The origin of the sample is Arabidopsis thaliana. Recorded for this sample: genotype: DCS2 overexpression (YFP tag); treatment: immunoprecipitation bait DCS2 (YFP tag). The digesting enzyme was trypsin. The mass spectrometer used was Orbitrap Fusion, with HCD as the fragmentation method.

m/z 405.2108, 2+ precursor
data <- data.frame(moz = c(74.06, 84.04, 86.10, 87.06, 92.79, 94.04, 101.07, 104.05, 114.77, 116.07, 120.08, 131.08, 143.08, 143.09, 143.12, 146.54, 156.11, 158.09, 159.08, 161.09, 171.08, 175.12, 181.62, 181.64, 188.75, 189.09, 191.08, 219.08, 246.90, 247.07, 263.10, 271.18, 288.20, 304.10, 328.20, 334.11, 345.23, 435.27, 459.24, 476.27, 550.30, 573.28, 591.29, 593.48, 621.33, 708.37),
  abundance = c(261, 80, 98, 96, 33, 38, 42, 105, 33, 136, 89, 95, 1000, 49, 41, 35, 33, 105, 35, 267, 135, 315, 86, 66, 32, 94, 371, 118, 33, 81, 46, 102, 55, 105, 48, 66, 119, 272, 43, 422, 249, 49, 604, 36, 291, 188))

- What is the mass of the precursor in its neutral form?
  M = (m/z − 1.00728) × 2 = 808.407 Da.

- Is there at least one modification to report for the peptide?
  Nope.

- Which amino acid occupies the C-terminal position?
  Arginine, R.

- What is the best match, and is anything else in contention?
  TSADFLR - near certain, 99%

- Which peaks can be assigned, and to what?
  y1 = 175.12; y2 = 288.20; y3 = 435.27; y4 = 550.30; y5 = 621.33; y6 = 708.37; b2 = 189.09; y1-NH3 = 158.09; y2-NH3 = 271.18; b2-H2O = 171.08; a1 = 74.06; a2 = 161.09; imm L/I = 86.10; imm F = 120.08

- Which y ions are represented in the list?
  y1, y2, y3, y4, y5 and y6.

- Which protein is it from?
  Catalase-1 (CAT1, Q96528), residues 85 to 91 (not unique: other genes encoding it, 1).

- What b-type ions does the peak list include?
  b2.